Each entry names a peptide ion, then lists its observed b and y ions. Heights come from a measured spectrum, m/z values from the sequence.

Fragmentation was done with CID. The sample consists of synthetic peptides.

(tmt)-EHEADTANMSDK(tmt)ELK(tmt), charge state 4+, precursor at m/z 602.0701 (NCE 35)
248.64 40 b2 2+
313.16 110 b3 2+
348.68 180 b4 2+
359.21 30 b1
376.28 140 y1
406.19 340 b5 2+
436.92 20 y7 3+
456.72 170 b6 2+
474.94 50 y8 3+
488.33 230 y4 2+
489.36 170 y2
492.24 230 b7 2+
496.27 140 b2
498.62 10 y9 3+
532.30 30 y10 3+
545.85 150 y5 2+
549.26 340 b8 2+
570.64 20 y11 3+
589.36 480 y6 2+
614.78 250 b9 2+
618.40 90 y3
625.31 60 b3
637.34 20 y13 3+
639.64 180 b13 3+
654.88 380 y7 2+
658.29 60 b10 2+
677.33 60 b14 3+
683.02 10 y14 3+
696.35 40 b4
711.90 999 y8 2+
715.81 80 b11 2+
747.42 280 y9 2+
797.95 190 y10 2+
811.38 50 b5
855.46 200 y11 2+
890.98 80 y12 2+
912.43 20 b6
983.46 40 b7

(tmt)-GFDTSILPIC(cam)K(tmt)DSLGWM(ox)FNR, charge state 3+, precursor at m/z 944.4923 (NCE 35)
549.29 500 b3
737.37 100 b5
850.45 200 b6
903.50 999 b12 2+
963.53 500 b7
1003.56 200 b14 2+
1026.48 300 y8
1032.07 100 b15 2+
1125.11 100 b16 2+
1142.09 400 y17 2+

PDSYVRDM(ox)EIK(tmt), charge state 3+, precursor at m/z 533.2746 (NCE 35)
213.09 90 b2
300.12 70 b3
359.68 10 b6 2+
376.28 150 y1
383.22 20 y4 2+
417.19 60 b7 2+
463.18 20 b4
489.36 90 y2
490.71 50 b8 2+
518.79 270 y6 2+
555.23 60 b9 2+
562.25 30 b5
568.32 250 y7 2+
611.77 20 b10 2+
618.40 40 y3
649.85 200 y8 2+
693.37 999 y9 2+
718.35 60 b6
750.88 539 y10 2+
765.44 20 y4

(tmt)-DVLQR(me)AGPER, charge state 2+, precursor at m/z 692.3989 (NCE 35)
304.16 10 y2
345.20 120 b1
401.21 30 y3
428.27 20 b5 2+
444.27 50 b2
458.24 80 y4
470.77 30 y8 2+
492.30 30 b7 2+
520.30 999 y9 2+
529.27 130 y5
540.82 40 b8 2+
557.35 50 b3
605.34 460 b9 2+
685.41 40 b4
855.52 50 b5
926.56 30 b6
940.53 10 y8
983.58 30 b7
1039.60 70 y9
1080.64 10 b8
1209.68 270 b9

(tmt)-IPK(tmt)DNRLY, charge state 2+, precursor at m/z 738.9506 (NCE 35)
343.25 180 b1
451.27 10 y3
456.80 50 b4 2+
513.82 10 b5 2+
565.31 999 y4
567.83 280 y7 2+
591.87 200 b6 2+
648.41 130 b7 2+
680.34 20 y5
797.56 20 b3
912.59 899 b4
1134.65 539 y7

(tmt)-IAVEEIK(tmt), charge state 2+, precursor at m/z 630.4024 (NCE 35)
343.25 410 b1
376.28 350 y1
414.29 460 b2
489.36 430 y2
513.36 350 b3
618.40 320 y3
642.40 270 b4
747.45 549 y4
771.45 519 b5
846.51 450 y5
884.53 250 b6
917.55 999 y6

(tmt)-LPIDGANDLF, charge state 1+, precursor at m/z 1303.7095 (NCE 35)
440.31 10 b2
553.39 60 b3
668.42 999 b4
725.44 40 b5
751.33 20 y7
796.48 130 b6
910.52 60 b7
961.46 350 y9
1025.55 699 b8
1138.63 390 b9

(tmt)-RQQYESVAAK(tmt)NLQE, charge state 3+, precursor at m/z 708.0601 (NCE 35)
257.67 40 b2 2+
321.70 10 b3 2+
386.27 10 b1
389.20 40 y3
403.23 20 b4 2+
467.75 150 b5 2+
503.25 10 y4
511.27 190 b6 2+
514.33 10 b2
551.33 40 y8 2+
560.80 160 b7 2+
594.84 20 y9 2+
596.32 250 b8 2+
631.84 100 b9 2+
642.39 20 b3
659.36 999 y10 2+
805.45 20 b4
810.47 260 b10 2+
860.50 100 y5
867.49 270 b11 2+
868.95 100 y13 2+
924.03 130 b12 2+
931.54 120 y6
934.49 40 b5
988.06 50 b13 2+
1002.58 150 y7
1021.53 30 b6
1101.65 20 y8
1120.59 30 b7
1188.68 50 y9
1191.63 20 b8
1262.67 20 b9